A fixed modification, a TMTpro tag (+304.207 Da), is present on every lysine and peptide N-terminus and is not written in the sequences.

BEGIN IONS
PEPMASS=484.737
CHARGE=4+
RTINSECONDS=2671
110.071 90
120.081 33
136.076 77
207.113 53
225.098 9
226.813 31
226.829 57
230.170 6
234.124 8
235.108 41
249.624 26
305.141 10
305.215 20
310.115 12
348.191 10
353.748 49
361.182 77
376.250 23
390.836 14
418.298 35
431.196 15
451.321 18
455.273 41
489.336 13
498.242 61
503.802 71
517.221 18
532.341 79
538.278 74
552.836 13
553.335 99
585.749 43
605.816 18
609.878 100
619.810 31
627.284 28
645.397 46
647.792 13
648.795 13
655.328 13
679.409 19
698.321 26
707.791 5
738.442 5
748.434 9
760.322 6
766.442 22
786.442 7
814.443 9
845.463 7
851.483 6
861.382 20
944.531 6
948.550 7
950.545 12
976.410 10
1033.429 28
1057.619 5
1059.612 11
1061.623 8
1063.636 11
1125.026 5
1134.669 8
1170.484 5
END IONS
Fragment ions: 361.18 is y3, 498.24 is y4, 249.62 is y4(2+), 627.28 is y5, 698.32 is y6, 861.38 is y7, 431.20 is y7(2+), 976.41 is y8, 1033.43 is y9, 517.22 is y9(2+), 1170.48 is y10, 585.75 is y10(2+), 390.84 is y10(3+), 418.30 is b1, 532.34 is b2, 679.41 is b3, 766.44 is b4, 538.28 is b7(2+), 619.81 is b8(2+), 655.33 is b9(2+), 305.14 is y5-H2O(2+), 748.43 is b4-H2O, 738.44 is a4, 207.11 is internal FS-CO, 225.10 is internal SH, 235.11 is internal FS, 310.12 is internal HGD, 110.07 is imm(H), 120.08 is imm(F), 136.08 is imm(Y), 305.22 is tag ion
Matches:
1. LNFSHGDYAEHGQ(deam)R (95%)
PTMs: deamidation on Q13
Formula: C78[13C]7H123N23[15N]2O27
Calculated monoisotopic mass: 1934.9196 Da
Share of listed intensity explained: 57%
Bonds covered: 11 of 13
Order not fixed by the main ion series: G12-R14

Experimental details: The protease used was trypsin. Acquired on Orbitrap Fusion Lumos.